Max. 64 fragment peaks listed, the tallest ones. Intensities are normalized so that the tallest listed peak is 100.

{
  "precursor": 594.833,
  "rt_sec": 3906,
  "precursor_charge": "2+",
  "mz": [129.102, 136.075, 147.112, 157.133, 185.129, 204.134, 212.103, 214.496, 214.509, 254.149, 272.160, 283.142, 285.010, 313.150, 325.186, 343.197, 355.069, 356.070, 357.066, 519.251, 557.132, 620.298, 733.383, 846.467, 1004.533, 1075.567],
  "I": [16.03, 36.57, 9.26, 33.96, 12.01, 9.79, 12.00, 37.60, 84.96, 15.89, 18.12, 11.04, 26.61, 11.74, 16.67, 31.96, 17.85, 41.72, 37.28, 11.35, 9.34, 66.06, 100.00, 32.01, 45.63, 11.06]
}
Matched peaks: 157.13: a2+, 185.13: b2+, 254.15: b3-H2O+, 272.16: b3+, 325.19: b4-H2O+, 343.20: b4+, 519.25: y5+, 620.30: y6+, 733.38: y7+, 846.47: y8+, 1004.53: y10+, 1075.57: y11+
First choice: IASAIITETGGR
Match probability: 99%
Competing matches: none
Molecular formula: C50H89N15O18; Cleavages seen: 7 of 11; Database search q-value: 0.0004

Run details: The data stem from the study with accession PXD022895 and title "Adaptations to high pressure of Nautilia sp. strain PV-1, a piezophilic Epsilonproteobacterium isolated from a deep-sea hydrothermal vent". The sample was prepared from Nautilia sp. PV-1. Sample details: strain: PV-1; material: cells; genome: NZ_CP026530. Proteins were digested with trypsin. The instrument was Q Exactive HF.